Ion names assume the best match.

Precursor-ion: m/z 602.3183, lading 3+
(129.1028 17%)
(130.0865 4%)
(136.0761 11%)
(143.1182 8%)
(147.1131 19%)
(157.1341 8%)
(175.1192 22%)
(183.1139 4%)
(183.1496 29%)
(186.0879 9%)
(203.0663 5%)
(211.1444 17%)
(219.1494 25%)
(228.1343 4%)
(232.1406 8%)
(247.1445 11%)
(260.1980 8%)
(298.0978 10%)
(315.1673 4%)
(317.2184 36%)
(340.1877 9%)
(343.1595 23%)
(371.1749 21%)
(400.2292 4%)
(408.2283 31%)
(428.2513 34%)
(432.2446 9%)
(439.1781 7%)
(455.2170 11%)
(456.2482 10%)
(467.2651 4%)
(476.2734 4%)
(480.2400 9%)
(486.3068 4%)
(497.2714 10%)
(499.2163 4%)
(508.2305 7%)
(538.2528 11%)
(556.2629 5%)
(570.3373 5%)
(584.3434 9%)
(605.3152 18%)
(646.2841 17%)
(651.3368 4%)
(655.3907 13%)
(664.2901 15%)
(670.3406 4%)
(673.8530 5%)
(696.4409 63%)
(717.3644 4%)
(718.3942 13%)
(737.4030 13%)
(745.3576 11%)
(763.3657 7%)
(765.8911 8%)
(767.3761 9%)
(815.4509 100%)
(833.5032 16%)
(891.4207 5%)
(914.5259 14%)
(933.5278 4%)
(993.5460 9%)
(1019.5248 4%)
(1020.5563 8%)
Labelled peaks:
147.1131: y1
260.1980: y2
476.2734: y4
605.3152: y5
718.3942: y6
815.4509: y7
408.2283: y7 2+
914.5259: y8
247.1445: b2
664.2901: b7
763.3657: b8
891.4207: b9
129.1028: y1-H2O
130.0865: y1-NH3
646.2841: b7-H2O
745.3576: b8-H2O
219.1494: a2
340.1877: internal PLE
455.2170: internal PLED
556.2629: internal PLEDT
Proposed peptide: VFTGSDGVQVPLEDTIK
Estimated confidence: confident
Not ruled out: none in contention
Modified residues: none
Calculated mass: 1803.9254 Da
Precursor mass error: +4.2 ppm
Share of listed intensity explained: 40%
Cleavages seen: 10 of 16
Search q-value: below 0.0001
Measured neutral mass: 1803.933 Da
Order taken from the database: V1-F2, T3-G7, D14-T15

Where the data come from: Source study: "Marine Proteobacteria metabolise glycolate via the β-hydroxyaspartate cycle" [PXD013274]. Origin (species): Paracoccus denitrificans PD1222. Sample conditions: strain: PD1222; material: cells; time: mid-exponential phase; extract: SDS lysate, tryptic peptides (SP3). Proteolysis: trypsin. Acquisition was done on Q Exactive.